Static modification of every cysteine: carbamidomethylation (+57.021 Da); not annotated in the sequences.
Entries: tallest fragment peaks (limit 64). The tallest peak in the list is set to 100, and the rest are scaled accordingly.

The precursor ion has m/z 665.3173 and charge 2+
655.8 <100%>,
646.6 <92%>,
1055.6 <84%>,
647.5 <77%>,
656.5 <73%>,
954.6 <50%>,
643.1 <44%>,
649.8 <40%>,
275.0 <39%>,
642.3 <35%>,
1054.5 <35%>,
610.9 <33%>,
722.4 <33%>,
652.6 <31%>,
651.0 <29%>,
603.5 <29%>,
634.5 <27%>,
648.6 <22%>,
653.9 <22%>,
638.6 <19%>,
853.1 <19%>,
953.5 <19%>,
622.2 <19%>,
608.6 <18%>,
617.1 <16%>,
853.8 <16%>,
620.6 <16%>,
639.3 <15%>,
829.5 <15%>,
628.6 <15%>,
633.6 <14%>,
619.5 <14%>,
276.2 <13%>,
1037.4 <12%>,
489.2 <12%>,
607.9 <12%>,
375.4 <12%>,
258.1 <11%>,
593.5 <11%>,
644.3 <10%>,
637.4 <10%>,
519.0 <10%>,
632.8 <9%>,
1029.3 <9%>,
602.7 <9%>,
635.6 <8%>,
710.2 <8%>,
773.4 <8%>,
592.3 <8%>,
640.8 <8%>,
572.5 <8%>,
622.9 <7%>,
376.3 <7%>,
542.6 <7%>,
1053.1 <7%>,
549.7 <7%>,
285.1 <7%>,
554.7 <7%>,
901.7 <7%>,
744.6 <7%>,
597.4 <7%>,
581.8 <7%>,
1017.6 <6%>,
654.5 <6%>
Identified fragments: 722.4 -> y6 | 954.6 -> y8 | 1055.6 -> y9 | 275.0 -> b2 | 592.3 -> y5-NH3 | 258.1 -> b2-NH3 | 656.5 -> prec-H2O²⁺
Sequences that fit: {"NCTTMLNNVEK(+6)": "98%"}
PTMs: a heavy SILAC label on K11
Molecular formula: C46[13C]6H90N16O20S2
Calculated mass: 1328.6160 Da
Share of listed intensity explained: 21%
Taxon: Saccharomyces cerevisiae
Precursor neutral mass: 1328.620 Da

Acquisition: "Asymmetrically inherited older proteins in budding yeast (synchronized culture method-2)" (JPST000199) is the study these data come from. Species: Saccharomyces cerevisiae. Conditions of this sample: run type: fraction series; material: daughter cells; time: one synchronized cell cycle from virgin G1 cells; fraction: 9. Proteolysis was carried out with trypsin. Mass spectrometer used: LTQ Orbitrap. The fragment scans are low resolution (about ±0.5 m/z).